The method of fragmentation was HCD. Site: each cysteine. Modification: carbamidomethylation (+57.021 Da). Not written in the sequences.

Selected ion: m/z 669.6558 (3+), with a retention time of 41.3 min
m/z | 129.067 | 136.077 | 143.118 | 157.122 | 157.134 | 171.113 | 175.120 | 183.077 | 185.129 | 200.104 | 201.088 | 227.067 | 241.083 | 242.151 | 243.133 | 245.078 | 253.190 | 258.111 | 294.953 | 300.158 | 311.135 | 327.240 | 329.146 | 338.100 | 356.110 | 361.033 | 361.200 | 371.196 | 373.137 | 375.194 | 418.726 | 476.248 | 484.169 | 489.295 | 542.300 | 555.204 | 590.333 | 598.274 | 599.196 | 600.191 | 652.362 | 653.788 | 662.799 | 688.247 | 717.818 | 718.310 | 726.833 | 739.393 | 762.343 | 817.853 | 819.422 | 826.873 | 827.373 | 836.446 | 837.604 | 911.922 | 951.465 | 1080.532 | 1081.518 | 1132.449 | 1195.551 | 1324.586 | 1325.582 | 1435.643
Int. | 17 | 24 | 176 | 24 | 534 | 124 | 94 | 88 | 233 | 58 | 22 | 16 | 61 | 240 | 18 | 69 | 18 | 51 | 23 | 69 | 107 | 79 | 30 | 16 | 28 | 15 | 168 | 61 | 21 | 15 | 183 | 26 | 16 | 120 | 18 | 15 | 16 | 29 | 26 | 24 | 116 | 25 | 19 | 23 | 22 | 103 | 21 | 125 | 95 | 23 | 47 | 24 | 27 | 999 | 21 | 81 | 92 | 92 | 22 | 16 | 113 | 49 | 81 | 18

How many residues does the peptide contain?
Length: 17 residues.

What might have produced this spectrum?
ALGLEAQEDEDPSYKWR
Assignment confidence: 99%

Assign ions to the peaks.
136.077: imm. Y, 143.118: internal LG-CO, 157.134: a2, 171.113: internal LG, 175.120: y1, 183.077: internal EA-H2O, 185.129: b2, 200.104: internal AQ, 201.088: internal EA, 227.067: internal ED-H2O, 242.151: b3, 243.133: internal LE, 245.078: internal ED, 258.111: internal QE, 300.158: internal GLE, 311.135: internal EAQ-H2O, 329.146: internal EAQ, 361.200: y2, 371.196: internal GLEA, 373.137: internal QED, 418.726: y6(2+), 489.295: y3, 598.274: y9(2+), 652.362: y4, 653.788: y10-H2O(2+), 662.799: y10(2+), 717.818: y11-H2O(2+), 718.310: y11-NH3(2+), 726.833: y11(2+), 739.393: y5, 762.343: y12(2+), 817.853: y13-H2O(2+), 819.422: y6-NH3, 826.873: y13(2+), 827.373: y13(2+) isotope, 836.446: y6, 911.922: y15(2+), 951.465: y7, 1195.551: y9, 1324.586: y10

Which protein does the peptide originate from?
Rho guanine nucleotide exchange factor 35 (ARHGEF35, A5YM69), residues 35 to 51 (other genes whose proteins hold it: 1).

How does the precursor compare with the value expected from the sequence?
Theoretical m/z = 669.6533, thus error = +3.7 ppm.